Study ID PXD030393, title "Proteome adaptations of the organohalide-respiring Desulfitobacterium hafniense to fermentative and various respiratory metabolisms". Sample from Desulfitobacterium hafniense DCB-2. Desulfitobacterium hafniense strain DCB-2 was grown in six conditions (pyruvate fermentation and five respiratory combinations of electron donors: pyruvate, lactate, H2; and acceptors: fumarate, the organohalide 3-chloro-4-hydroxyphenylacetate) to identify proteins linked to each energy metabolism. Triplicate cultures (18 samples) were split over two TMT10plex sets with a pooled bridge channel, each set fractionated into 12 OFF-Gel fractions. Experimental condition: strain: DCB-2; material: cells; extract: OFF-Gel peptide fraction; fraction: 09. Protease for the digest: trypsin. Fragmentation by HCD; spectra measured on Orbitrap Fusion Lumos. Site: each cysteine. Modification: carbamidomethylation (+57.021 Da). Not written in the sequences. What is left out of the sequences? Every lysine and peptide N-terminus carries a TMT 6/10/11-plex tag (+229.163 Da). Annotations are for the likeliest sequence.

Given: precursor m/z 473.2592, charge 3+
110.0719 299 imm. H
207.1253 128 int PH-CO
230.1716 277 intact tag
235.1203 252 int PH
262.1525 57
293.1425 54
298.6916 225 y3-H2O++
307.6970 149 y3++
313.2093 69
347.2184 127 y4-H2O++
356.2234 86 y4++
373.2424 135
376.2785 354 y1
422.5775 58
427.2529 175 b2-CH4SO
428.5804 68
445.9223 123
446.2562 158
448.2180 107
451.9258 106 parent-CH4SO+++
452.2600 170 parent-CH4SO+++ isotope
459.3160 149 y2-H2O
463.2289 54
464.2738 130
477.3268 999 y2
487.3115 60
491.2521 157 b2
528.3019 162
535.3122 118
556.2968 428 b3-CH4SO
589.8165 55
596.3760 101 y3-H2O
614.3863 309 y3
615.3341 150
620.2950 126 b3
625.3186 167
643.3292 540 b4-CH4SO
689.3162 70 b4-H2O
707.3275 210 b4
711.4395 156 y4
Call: M[Oxidation]NESPHTK, probability 0.99
Modifications: oxidation on M1 | Chemical formula: C54[13C]8H102N14[15N]2O19S | Monoisotopic mass: 1416.7437 Da | Mass error: +8.5 ppm | Species: Desulfitobacterium hafniense | Order taken from the database: M1-N2